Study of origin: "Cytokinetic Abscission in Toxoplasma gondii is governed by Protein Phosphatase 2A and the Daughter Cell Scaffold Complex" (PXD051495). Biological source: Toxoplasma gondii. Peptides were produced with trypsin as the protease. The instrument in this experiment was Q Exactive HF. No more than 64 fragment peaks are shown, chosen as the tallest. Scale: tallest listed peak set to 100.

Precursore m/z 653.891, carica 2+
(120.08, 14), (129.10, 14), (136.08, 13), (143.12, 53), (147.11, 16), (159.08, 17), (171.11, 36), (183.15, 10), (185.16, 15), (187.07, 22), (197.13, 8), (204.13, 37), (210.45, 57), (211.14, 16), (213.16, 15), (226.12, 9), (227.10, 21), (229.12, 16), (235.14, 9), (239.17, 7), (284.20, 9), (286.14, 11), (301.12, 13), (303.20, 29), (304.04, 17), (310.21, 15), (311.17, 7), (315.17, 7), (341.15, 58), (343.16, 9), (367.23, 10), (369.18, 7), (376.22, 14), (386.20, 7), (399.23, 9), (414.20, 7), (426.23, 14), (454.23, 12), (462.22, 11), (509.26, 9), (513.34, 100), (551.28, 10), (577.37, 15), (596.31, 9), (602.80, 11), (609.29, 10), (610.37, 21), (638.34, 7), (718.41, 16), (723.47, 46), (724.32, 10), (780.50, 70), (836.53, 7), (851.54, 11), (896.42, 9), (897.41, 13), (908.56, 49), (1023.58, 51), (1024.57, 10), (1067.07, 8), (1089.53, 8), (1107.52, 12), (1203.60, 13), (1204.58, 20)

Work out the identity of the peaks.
{"y1 +K": 147.11, "y2 +G": 204.13, "y3 +V": 303.20, "y5 +PL": 513.34, "y7 +PL": 723.47, "y8 +G": 780.50, "y9 +A": 851.54, "y10 +G": 908.56, "y11 +D": 1023.58, "b2 +GL": 171.11, "b3 +L": 284.20, "b4 +D": 399.23, "y1-H2O": 129.10, "a2": 143.12, "internal-PL-CO": 183.15, "internal-LV-CO": 185.16, "internal-PL": 211.14, "internal-LV": 213.16, "internal-AGP": 226.12, "internal-LD": 229.12, "internal-LDG": 286.14, "internal-DGAG": 301.12, "internal-PLV": 310.21, "internal-PLVG": 367.23, "internal-PLPLVG": 577.37}

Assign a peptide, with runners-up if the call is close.
* GLLDGAGPLPLVGK (confidence 99%)